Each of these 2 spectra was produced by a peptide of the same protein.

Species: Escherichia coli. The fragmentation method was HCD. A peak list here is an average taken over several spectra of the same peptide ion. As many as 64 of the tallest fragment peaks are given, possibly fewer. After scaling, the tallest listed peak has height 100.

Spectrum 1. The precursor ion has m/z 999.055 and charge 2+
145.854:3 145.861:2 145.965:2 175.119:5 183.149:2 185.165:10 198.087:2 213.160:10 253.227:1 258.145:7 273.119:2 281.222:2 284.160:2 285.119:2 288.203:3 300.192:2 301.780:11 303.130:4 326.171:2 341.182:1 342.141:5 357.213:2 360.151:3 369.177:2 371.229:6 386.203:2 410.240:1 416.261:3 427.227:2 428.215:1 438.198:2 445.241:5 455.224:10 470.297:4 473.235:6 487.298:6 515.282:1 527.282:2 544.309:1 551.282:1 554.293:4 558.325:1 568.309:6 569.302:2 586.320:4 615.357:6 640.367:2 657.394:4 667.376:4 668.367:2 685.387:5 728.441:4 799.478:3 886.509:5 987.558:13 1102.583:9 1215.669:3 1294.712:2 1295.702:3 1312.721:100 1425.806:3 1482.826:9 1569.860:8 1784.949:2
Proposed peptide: LVSQSGLPLDTSALQAQLR
Est. probability: 0.99
What each peak is:
145.854 3 none
145.861 2 none
145.965 2 none
175.119 5 y1
183.149 2 none
185.165 10 a2
198.087 2 none
213.160 10 b2
253.227 1 none
258.145 7 internal-SGL
273.119 2 internal-QSG
281.222 2 none
284.160 2 none
285.119 2 internal-SQS-H2O
288.203 3 y2
300.192 2 b3
301.780 11 none
303.130 4 internal-SQS
326.171 2 internal-PLD
341.182 1 none
342.141 5 none
357.213 2 none
360.151 3 internal-SQSG
369.177 2 none
371.229 6 none
386.203 2 internal-QSGL
410.240 1 b4-H2O
416.261 3 y3
427.227 2 none
428.215 1 none
438.198 2 none
445.241 5 none
455.224 10 none
470.297 4 none
473.235 6 none
487.298 6 y4
515.282 1 b5
527.282 2 none
544.309 1 none
551.282 1 none
554.293 4 b6-H2O
558.325 1 none
568.309 6 none
569.302 2 none
586.320 4 none
615.357 6 y5
640.367 2 none
657.394 4 a7
667.376 4 b7-H2O
668.367 2 b7-NH3
685.387 5 b7
728.441 4 y6
799.478 3 y7
886.509 5 y8
987.558 13 y9
1102.583 9 y10
1215.669 3 y11
1294.712 2 y12-H2O
1295.702 3 y12-NH3
1312.721 100 y12
1425.806 3 y13
1482.826 9 y14
1569.860 8 y15
1784.949 2 y17

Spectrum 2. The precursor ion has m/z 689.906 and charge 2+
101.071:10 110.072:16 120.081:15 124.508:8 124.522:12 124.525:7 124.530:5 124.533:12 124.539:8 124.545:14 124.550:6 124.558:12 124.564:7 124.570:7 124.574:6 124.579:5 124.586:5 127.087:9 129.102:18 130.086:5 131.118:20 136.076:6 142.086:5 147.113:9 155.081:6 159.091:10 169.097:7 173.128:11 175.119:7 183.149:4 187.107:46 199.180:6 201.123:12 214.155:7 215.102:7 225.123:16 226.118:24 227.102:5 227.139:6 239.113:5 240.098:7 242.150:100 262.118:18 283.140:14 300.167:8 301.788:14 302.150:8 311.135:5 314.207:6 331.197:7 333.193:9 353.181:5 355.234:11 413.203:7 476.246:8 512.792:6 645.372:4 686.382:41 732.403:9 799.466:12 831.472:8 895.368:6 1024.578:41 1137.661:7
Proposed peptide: LQLPQLPLSANGK
Est. probability: 0.99
What each peak is:
101.071 10 Q immonium
110.072 16 none
120.081 15 none
124.508 8 none
124.522 12 none
124.525 7 none
124.530 5 none
124.533 12 none
124.539 8 none
124.545 14 none
124.550 6 none
124.558 12 none
124.564 7 none
124.570 7 none
124.574 6 none
124.579 5 none
124.586 5 none
127.087 9 none
129.102 18 y1-H2O
130.086 5 y1-NH3
131.118 20 none
136.076 6 none
142.086 5 none
147.113 9 y1
155.081 6 none
159.091 10 none
169.097 7 none
173.128 11 internal-LS-CO
175.119 7 none
183.149 4 none
187.107 46 y2-NH3
199.180 6 none
201.123 12 internal-LS
214.155 7 a2
215.102 7 none
225.123 16 b2-NH3
226.118 24 internal-PQ
227.102 5 none
227.139 6 none
239.113 5 none
240.098 7 none
242.150 100 b2
262.118 18 none
283.140 14 none
300.167 8 y3-H2O
301.788 14 none
302.150 8 none
311.135 5 none
314.207 6 none
331.197 7 none
333.193 9 none
353.181 5 none
355.234 11 b3
413.203 7 none
476.246 8 y5
512.792 6 y10²⁺
645.372 4 none
686.382 41 y7
732.403 9 none
799.466 12 y8
831.472 8 none
895.368 6 none
1024.578 41 y10
1137.661 7 y11

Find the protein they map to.
Enterobactin synthase component F (entF, P11454).

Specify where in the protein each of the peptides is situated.
LVSQSGLPLDTSALQAQLR (909-927), LQLPQLPLSANGK (940-952).

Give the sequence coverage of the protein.
covered=32; length=1293 residues; coverage=2%